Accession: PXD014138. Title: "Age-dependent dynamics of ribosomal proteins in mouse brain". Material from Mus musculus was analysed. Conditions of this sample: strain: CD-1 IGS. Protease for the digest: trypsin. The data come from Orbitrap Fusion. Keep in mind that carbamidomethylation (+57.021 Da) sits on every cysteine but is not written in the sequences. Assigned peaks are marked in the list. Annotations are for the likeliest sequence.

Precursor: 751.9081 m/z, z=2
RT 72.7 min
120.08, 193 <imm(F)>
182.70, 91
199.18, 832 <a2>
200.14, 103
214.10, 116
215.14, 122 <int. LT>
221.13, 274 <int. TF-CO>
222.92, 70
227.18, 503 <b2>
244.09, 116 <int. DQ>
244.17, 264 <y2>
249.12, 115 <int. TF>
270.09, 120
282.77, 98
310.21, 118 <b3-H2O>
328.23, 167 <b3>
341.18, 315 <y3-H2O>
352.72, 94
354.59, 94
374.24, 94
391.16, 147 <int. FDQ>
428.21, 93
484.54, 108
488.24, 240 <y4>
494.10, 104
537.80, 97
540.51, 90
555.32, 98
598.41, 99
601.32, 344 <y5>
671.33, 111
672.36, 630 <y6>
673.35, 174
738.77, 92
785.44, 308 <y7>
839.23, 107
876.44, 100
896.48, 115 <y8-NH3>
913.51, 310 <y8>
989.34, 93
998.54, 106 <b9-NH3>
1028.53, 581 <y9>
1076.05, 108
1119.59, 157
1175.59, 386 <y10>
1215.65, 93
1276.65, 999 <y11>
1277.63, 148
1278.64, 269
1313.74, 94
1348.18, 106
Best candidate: ILTFDQLALES[+27.9949]PK [0.90]
Mods: formylation on S11
Formula: C69H111N15O22
Calculated mass: 1501.8028 Da
Error: -0.8 ppm
Matched intensity: 69%
Source protein: Large ribosomal subunit protein eL18 (Rpl18, P35980)
Residues: 120-132
Species: Mus musculus
Precursor neutral mass: 1501.802 Da
Order not fixed by the main ion series: E10-S11, P12-K13